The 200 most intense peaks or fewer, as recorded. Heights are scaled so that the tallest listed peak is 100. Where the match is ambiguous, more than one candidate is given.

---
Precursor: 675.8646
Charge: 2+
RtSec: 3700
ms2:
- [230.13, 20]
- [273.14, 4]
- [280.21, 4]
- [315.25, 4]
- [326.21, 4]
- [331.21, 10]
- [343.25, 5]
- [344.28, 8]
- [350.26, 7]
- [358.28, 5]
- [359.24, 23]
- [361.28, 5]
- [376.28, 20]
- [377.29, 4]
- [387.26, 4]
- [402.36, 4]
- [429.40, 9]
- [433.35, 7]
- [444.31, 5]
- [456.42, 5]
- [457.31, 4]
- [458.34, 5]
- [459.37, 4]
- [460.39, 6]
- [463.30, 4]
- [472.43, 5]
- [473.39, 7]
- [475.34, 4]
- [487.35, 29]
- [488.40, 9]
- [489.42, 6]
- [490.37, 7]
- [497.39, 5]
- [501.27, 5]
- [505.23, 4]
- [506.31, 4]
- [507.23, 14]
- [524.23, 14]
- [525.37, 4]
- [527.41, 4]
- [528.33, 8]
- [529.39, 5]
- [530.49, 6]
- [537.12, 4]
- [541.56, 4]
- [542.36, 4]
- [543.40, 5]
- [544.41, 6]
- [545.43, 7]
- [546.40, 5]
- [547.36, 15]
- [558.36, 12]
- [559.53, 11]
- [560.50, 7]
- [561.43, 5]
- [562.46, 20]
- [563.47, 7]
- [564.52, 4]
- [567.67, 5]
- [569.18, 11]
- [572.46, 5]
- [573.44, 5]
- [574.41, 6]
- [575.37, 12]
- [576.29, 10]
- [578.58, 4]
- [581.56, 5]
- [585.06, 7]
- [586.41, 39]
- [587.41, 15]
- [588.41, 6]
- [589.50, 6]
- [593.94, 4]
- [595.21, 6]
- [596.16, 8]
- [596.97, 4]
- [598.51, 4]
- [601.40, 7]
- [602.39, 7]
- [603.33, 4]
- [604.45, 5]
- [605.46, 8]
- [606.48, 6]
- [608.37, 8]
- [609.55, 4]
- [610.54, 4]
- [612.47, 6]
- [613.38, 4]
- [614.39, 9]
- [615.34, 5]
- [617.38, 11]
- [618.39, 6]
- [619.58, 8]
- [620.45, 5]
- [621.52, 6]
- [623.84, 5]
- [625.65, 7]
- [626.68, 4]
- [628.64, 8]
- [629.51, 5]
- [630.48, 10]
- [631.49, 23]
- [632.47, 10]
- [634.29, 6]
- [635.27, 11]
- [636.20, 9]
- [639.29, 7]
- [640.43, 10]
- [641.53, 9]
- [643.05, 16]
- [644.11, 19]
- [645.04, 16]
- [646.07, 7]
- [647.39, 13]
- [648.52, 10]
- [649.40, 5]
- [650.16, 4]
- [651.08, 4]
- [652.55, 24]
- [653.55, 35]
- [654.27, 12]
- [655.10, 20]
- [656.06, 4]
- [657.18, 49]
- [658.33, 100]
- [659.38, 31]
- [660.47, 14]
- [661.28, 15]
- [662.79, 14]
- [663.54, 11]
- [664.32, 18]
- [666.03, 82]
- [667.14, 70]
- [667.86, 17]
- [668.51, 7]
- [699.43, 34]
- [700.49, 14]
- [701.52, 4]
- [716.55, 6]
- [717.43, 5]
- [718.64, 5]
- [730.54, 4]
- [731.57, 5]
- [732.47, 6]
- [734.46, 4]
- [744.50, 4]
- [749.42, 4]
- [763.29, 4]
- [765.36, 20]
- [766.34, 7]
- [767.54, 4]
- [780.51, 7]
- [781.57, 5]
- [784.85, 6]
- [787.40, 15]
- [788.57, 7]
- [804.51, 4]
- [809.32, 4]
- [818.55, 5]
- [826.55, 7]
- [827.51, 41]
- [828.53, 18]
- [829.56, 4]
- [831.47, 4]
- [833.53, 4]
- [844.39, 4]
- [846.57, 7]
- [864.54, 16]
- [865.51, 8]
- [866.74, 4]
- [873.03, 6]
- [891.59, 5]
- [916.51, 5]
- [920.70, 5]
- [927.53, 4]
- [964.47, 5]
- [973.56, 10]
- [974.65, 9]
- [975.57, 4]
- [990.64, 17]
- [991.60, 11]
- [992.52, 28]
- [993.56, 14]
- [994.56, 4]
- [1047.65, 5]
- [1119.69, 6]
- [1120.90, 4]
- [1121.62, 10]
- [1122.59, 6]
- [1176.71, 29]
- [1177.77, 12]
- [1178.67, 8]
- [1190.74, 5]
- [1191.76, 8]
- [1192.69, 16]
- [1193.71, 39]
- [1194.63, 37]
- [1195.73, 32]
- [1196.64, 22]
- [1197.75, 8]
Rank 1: (+229.16)-EQVIQYGER
Confidence in the match: 0.99
Modified residues: a TMT 6/10/11-plex tag on the N-terminus
Mass error: +0.3 ppm
Matched intensity: 23%
Source protein: Protein translocase subunit SecA (secA, Q55357)
Protein's organism: Synechococcus elongatus
Observed mass: 1349.715 Da
Ion assignments: y3 (361.28), y4 (524.23), y6 (765.36), y7 (864.54), y8 (992.52), b1 (359.24), b2 (487.35), b3 (586.41), b4 (699.43), b5 (827.51), b6 (990.64), b7 (1047.65), b8 (1176.71), y4-H2O (506.31), y4-NH3 (507.23), y5-H2O (634.29), y5-NH3 (635.27), b6-NH3 (973.56), a1 (331.21), a3 (558.36), b2+i (488.40), y4+i (525.37), b3+i (587.41), b4+i (700.49), y6+i (766.34), b5+i (828.53), y7+i (865.51), b6+i (991.60), y8+i (993.56), b8+i (1177.77)

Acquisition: Sample: Synechococcus elongatus PCC 7942 = FACHB-805. Digested with trypsin. Spectra were recorded on Orbitrap Fusion Lumos using CID fragmentation. The fragment scans are low resolution (about ±0.5 m/z).